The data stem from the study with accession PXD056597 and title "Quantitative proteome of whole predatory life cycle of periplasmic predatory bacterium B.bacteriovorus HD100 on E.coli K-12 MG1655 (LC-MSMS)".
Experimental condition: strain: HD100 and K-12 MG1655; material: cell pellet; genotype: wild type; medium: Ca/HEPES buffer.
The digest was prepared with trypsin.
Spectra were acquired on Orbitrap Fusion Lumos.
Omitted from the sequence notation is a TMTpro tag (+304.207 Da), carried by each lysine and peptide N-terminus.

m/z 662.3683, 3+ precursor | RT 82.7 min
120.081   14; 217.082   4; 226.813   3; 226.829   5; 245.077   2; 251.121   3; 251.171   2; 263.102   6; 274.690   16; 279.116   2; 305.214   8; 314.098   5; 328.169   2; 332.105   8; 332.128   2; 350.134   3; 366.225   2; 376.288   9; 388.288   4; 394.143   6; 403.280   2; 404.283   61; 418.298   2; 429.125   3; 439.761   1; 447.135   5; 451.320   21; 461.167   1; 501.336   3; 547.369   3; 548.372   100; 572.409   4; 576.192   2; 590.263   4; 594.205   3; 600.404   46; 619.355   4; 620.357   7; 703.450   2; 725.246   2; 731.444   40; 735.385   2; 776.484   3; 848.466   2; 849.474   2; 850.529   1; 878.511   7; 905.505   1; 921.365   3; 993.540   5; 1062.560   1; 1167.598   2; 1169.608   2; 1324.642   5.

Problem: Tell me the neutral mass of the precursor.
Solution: The expression (m/z − 1.00728) × 3 evaluates to 1984.083 Da.

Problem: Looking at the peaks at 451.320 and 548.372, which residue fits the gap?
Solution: The step is 97.052; proline (P) has residue mass 97.053 and matches it.

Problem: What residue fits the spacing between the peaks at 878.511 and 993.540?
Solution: Measured gap 115.029 versus residue mass 115.027: a match to aspartate (D).

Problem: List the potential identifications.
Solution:
1) VPVMFDSEDLPK - 0.99

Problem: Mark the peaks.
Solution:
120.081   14 imm(F); 217.082   4 internal-SE; 226.813   3 ?; 226.829   5 ?; 245.077   2 internal-ED; 251.121   3 internal-MF-CO; 251.171   2 ?; 263.102   6 internal-FD; 274.690   16 y2^2; 279.116   2 internal-MF; 305.214   8 intact tag; 314.098   5 ?; 328.169   2 internal-PVM; 332.105   8 ?; 332.128   2 ?; 350.134   3 internal-FDS; 366.225   2 ?; 376.288   9 a1; 388.288   4 ?; 394.143   6 internal-MFD; 403.280   2 ?; 404.283   61 b1; 418.298   2 ?; 429.125   3 ?; 439.761   1 ?; 447.135   5 internal-DSED; 451.320   21 y1; 461.167   1 ?; 501.336   3 b2; 547.369   3 ?; 548.372   100 y2; 572.409   4 a3; 576.192   2 ?; 590.263   4 internal-PVMFD; 594.205   3 ?; 600.404   46 b3; 619.355   4 ?; 620.357   7 ?; 703.450   2 a4; 725.246   2 ?; 731.444   40 b4; 735.385   2 ?; 776.484   3 y4; 848.466   2 ?; 849.474   2 ?; 850.529   1 ?; 878.511   7 b5; 905.505   1 ?; 921.365   3 ?; 993.540   5 b6; 1062.560   1 b7-H2O; 1167.598   2 ?; 1169.608   2 ?; 1324.642   5 b9.